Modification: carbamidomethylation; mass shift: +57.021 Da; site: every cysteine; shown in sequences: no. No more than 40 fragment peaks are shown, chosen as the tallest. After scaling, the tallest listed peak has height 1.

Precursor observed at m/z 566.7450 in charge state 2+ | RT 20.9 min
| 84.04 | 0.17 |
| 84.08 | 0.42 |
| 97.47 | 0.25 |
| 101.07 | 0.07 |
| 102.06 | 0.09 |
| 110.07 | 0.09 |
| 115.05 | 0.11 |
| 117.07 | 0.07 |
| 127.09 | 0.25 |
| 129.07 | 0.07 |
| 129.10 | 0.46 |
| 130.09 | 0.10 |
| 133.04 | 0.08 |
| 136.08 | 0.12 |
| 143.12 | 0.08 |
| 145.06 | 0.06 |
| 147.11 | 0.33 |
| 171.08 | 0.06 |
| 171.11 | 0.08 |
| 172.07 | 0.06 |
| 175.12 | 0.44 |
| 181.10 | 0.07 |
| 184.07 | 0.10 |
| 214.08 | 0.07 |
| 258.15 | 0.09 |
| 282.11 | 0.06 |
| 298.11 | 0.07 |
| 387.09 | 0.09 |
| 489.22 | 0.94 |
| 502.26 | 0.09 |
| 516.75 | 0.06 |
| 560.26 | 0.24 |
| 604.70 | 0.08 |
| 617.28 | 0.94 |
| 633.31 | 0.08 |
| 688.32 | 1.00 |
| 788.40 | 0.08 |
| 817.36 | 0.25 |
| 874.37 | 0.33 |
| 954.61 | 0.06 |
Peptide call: GGGSGEAGAPCGR, probability 0.99
Chemical formula: C42H69N17O18S | Error: +2.4 ppm | Intensity explained: 57% | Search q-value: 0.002 | Observed mass: 1131.475 Da
Ion assignments:
| m/z | ion |
|---|---|
| 688.32 | y7+ |
| 617.28 | y6+ |
| 489.22 | y4+ |
| 175.12 | y1+ |
| 817.36 | y8+ |
| 560.26 | y5+ |
| 84.04 | imm. E-H2O |
| 115.05 | b2+ |
| 102.06 | imm. E |
| 133.04 | imm. C(cam) |
| 298.11 | b5-H2O+ |
| 101.07 | int(AG-CO) |
| 117.07 | int(GS-CO) |
| 129.07 | int(AG) |
| 145.06 | int(GS) |
| 172.07 | b3+ |

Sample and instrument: Species sampled: Mus musculus. Sample conditions: genotype: wild type. Protease for the digest: trypsin. Note that the data were acquired on Q Exactive Plus with HCD fragmentation.